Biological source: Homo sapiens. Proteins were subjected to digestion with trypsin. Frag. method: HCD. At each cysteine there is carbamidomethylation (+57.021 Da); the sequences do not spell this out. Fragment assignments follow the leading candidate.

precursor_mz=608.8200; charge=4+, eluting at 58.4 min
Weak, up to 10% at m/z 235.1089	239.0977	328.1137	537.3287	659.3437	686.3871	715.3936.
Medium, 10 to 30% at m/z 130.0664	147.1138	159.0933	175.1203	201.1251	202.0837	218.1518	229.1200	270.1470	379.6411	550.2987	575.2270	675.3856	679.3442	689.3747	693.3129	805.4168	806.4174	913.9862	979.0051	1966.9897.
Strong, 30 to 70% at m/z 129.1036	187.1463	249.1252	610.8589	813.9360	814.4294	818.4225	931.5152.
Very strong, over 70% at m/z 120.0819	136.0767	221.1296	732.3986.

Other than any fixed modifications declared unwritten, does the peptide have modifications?
No, there is none to report.

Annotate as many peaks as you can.
- 147.1138: y(1)+ +K
- 218.1518: y(2)+ +A
- 537.3287: y(9)++
- 610.8589: y(10)++ +F
- 675.3856: y(11)++ +E
- 732.3986: y(12)++ +N
- 813.9360: y(13)++ +Y
- 913.9862: y(15)++ +SI
- 249.1252: b(2)+ +TF
- 693.3129: b(6)+
- 129.1036: y(1)-H2O+
- 201.1251: y(2)-NH3+
- 805.4168: y(13)-NH3++
- 221.1296: a(2)+
- 229.1200: VE internal
- 120.0819: Imm-F
- 136.0767: Imm-Y

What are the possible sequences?
TFVEESIYNEFLERTVEKAK [confident, 99%]